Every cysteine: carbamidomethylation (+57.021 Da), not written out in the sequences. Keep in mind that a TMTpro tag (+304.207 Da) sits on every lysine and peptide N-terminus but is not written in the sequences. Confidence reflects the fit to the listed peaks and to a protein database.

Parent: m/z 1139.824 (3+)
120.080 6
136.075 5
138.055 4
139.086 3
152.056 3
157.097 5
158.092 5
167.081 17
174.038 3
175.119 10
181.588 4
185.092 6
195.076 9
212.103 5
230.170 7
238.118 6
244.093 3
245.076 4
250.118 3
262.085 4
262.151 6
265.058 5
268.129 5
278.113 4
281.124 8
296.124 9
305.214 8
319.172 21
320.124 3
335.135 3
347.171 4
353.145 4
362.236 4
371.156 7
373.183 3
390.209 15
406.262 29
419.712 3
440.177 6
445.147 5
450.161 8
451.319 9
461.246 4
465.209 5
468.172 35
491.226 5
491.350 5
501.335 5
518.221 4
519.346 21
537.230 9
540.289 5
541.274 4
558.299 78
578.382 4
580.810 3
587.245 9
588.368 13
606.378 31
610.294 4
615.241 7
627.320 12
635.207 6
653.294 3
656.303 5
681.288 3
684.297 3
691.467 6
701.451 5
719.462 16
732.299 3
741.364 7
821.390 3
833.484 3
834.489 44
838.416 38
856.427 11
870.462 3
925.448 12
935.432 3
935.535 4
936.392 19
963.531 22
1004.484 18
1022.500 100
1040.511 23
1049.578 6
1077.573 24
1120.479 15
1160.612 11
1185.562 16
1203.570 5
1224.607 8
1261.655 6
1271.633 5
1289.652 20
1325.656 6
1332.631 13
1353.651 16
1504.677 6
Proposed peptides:
#1 TISIDENM(+15.99)EPS(+79.97)PTGDFYPSPNS(+79.97)PAAGSR - 85%
#2 TISIDENM(+15.99)EPSPT(+79.97)GDFYPSPNS(+79.97)PAAGSR - 10%
The fragments leave the site open.
Formula: C133[13C]7H216N34[15N]2O57P2S; Theoretical neutral mass: 3416.4482 Da; Explained intensity: 73%; Stretches of unproven order: P10-Y17, P18-S19, P20-S22
Peak labels under the best match:
120.080  imm F
136.075  imm Y
157.097  int(PS-CO)
158.092  y1-NH3
167.081  int(PS-H2O)
175.119  y1
185.092  int(PS)
212.103  int(PN)
244.093  int(EN)
245.076  int(DE)
262.085  int(NM(+15.99))
262.151  y2
265.058  int(PS(+79.97))
305.214  tag ion
319.172  y3
320.124  int(GDF)
371.156  int(PTGD)
373.183  y4-NH3
390.209  y4
406.262  b1
419.712  y9-H3PO4++
461.246  y5
491.350  a2
501.335  b2-H2O
518.221  int(PTGDF)
519.346  b2
540.289  y6-H2O
541.274  y6-NH3
558.299  y6
578.382  a3
588.368  b3-H2O
606.378  b3
627.320  y7-H3PO4
635.207  int(PS(+79.97)PTGD)
681.288  int(PTGDFY)
691.467  a4
701.451  b4-H2O
719.462  b4
741.364  y8-H3PO4
834.489  b5
838.416  y9-H3PO4
925.448  y10-H3PO4
935.535  a6
936.392  y9
963.531  b6
1022.500  y11-H3PO4
1049.578  a7
1077.573  b7
1120.479  y11
1160.612  b8-CH4SO
1185.562  y12-H3PO4
1224.607  b8
1289.652  b9-CH4SO
1325.656  a9
1332.631  y13-H3PO4
1353.651  b9
1504.677  y15-H3PO4

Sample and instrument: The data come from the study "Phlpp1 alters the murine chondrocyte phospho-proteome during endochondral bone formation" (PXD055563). Sample organism: Mus musculus. Sample details: material: chondrocytes; extract: phosphopeptide enriched (Fe-NTA); fraction: 09. Peptides were generated by digestion with trypsin. Acquisition instrument: Orbitrap Fusion Lumos.